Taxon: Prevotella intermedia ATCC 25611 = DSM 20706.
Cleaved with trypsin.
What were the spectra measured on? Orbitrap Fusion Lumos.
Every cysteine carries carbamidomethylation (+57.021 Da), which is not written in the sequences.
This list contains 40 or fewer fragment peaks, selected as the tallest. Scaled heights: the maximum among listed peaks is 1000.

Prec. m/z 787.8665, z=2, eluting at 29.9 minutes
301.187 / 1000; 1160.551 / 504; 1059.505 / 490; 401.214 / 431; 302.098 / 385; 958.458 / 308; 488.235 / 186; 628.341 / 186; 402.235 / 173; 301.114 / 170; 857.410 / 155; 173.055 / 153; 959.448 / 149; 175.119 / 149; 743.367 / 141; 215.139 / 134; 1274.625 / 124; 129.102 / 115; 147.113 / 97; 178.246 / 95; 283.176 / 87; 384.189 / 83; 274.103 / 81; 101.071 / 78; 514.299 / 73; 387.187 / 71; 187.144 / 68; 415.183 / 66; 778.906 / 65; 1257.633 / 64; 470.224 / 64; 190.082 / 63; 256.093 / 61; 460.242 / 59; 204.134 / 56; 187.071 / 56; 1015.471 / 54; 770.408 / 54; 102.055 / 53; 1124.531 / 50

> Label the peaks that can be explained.
175.12: y1
401.21: y3
514.30: y4
628.34: y5
743.37: y6
857.41: y7
958.46: y8
1059.51: y9
1160.55: y10
173.06: b2
302.10: b3
415.18: b4
384.19: y3-NH3
274.10: a3
387.19: a4
187.07: GE internal
187.14: LT-CO internal
215.14: LT internal
102.06: imm E

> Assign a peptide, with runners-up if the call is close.
DGELTTTNDNLPER
Certainty: 99%